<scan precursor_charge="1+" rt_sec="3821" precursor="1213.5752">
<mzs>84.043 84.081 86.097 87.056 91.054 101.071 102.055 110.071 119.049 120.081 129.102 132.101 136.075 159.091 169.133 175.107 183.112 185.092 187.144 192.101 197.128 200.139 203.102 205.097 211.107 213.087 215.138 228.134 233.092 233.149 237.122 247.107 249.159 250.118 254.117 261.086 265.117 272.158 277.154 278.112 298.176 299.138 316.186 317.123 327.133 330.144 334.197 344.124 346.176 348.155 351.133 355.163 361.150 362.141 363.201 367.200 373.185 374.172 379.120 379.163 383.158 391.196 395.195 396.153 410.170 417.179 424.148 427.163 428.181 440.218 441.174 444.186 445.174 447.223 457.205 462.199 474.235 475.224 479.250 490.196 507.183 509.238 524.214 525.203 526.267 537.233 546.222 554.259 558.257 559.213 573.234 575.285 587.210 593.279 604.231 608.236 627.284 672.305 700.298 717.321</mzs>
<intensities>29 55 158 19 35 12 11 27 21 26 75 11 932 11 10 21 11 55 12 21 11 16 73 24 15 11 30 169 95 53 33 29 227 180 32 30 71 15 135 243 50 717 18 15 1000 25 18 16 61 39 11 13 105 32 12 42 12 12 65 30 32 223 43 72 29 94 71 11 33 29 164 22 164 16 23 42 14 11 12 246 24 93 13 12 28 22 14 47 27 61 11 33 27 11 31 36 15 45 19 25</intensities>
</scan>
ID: YYYINYTTI
Estimated confidence: very strong, 99%
Alternative assignments: none
PTMs: none; Share of listed intensity explained: 68%; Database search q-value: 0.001; Species: Homo sapiens
Peak labels:
- immonium L/I, 86.097
- immonium N, 87.056
- y1, 132.101
- immonium Y, 136.075
- internal-TT-CO, 175.107
- internal-TT-H2O, 185.092
- internal-IN-CO, 200.139
- internal-TT, 203.102
- y2-H2O, 215.138
- internal-IN, 228.134
- y2, 233.149
- internal-YT-CO, 237.122
- internal-YT-H2O, 247.107
- internal-YI-CO, 249.159
- internal-NY-CO, 250.118
- internal-YT, 265.117
- internal-YI, 277.154
- internal-NY, 278.112
- a2, 299.138
- y3-H2O, 316.186
- b2, 327.133
- y3, 334.197
- internal-NYT-H2O, 361.150
- internal-NYT, 379.163
- internal-YIN, 391.196
- internal-YYI, 440.218
- a3, 462.199
- y4-H2O, 479.250
- b3, 490.196
- internal-YYIN, 554.259
- b5-NH3, 700.298
- b5, 717.321

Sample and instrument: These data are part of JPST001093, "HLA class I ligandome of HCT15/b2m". The sample derives from Homo sapiens. Immunopeptidomics study profiling the HLA class I ligandome (peptides presented by HLA class I) of the colorectal cancer cell line HCT15 carrying beta-2-microglobulin (HCT15/b2m). HLA class I complexes were immunoprecipitated with the W6/32 antibody and the eluted peptides analysed by LC-MS/MS; a single run is deposited. No protease digestion was performed before the peptides were measured. The instrument used was Q Exactive.